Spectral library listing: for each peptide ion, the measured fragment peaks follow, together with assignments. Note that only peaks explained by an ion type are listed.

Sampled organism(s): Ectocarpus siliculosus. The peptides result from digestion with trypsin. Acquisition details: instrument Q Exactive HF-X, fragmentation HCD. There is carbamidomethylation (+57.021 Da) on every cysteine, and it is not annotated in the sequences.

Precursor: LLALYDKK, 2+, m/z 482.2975
```
737.418 (19) [y6+]
553.303 (7) [y4+]
390.235 (4) [y3+]
298.213 (6) [b3+]
277.154 (4) [y4++]
275.208 (11) [y2+]
227.175 (16) [b2+]
199.181 (40) [a2+]
147.113 (14) [y1+]
136.076 (58) [Imm-Y]
130.086 (7) [y1-NH3+]
129.102 (31) [y1-H2O+]
86.097 (100) [Imm-L/I]
84.081 (14) [Imm-K-NH3]
```
Assignment confidence: high

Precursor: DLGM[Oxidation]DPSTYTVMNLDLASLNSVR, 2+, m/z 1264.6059
```
1981.005 (52) [y18+]
1883.921 (13) [y17+]
1796.899 (21) [y16+]
1695.877 (41) [y15+]
1532.816 (69) [y14+]
1431.767 (42) [y13+]
1332.693 (100) [y12+]
1201.656 (50) [y11+]
1196.516 (14) [b11+]
1087.600 (18) [y10+]
1079.436 (14) [b10-H2O+]
996.394 (15) [b9+]
991.001 (10) [y18++]
982.482 (10) [y18-NH3++]
978.397 (11) [b9-H2O+]
974.534 (52) [y9+]
932.395 (8) [b9-CH4SO+]
859.503 (44) [y8+]
833.328 (14) [b8+]
815.318 (8) [b8-H2O+]
746.427 (40) [y7+]
675.379 (48) [y6+]
588.347 (17) [y5+]
548.202 (27) [b5+]
530.191 (16) [b5-H2O+]
475.261 (16) [y4+]
433.173 (19) [b4+]
361.221 (16) [y3+]
320.092 (37) [internal-GM[Oxidation]D]
286.140 (31) [b3+]
263.069 (8) [internal-M[Oxidation]D]
229.119 (11) [b2+]
205.064 (9) [internal-GM[Oxidation]]
201.123 (13) [a2+]
175.120 (30) [y1+]
```
Assignment confidence: high

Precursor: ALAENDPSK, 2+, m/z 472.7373
```
760.347 (37) [y7+]
689.306 (9) [y6+]
560.265 (9) [y5+]
331.197 (39) [y3+]
313.186 (7) [y3-H2O+]
185.128 (39) [b2+]
157.134 (100) [a2+]
147.113 (26) [y1+]
130.087 (11) [y1-NH3+]
129.102 (64) [y1-H2O+]
102.056 (13) [Imm-E]
88.040 (9) [Imm-D]
87.056 (17) [Imm-N]
86.097 (53) [Imm-L/I]
84.081 (42) [Imm-K-NH3]
84.045 (9) [Imm-E-H2O]
70.066 (16) [Imm-P]
```
Assignment confidence: high